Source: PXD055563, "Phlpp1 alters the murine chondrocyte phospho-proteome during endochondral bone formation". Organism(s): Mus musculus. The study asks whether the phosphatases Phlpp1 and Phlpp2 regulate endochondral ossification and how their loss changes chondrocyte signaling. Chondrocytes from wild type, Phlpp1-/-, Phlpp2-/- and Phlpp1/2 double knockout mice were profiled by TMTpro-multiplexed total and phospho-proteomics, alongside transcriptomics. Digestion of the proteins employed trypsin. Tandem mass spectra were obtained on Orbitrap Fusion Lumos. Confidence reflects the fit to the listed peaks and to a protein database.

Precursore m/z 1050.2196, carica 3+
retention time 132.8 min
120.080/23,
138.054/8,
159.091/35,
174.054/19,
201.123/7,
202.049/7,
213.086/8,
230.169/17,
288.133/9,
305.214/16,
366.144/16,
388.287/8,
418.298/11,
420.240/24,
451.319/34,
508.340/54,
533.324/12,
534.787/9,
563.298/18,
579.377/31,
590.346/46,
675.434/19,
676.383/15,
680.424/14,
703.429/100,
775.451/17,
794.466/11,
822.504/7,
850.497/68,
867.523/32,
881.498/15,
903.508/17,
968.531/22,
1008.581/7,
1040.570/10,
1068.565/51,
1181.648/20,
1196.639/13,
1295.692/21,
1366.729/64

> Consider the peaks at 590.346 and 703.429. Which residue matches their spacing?
A gap of 113.083 fits leucine or isoleucine (L/I), residue mass 113.084.

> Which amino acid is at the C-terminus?
K, that is, lysine.

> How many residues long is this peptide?
23 residues long.

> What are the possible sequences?
- (+304.21)-DLGIFW(+31.99)LNAAETWVDISSNTAGK(+304.21), highly likely, 90%

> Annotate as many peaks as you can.
120.080 is imm. F; 159.091 is imm. W; 201.123 is internal IS; 288.133 is internal TW; 305.214 is intact tag; 366.144 is internal FW(+31.99); 420.240 is b1; 451.319 is y1; 508.340 is y2; 533.324 is b2; 579.377 is y3; 590.346 is b3; 675.434 is a4; 680.424 is y4; 703.429 is b4; 794.466 is y5; 822.504 is a5; 850.497 is b5; 881.498 is y6; 968.531 is y7; 1040.570 is a6; 1068.565 is b6; 1181.648 is b7; 1196.639 is y9; 1295.692 is b8; 1366.729 is b9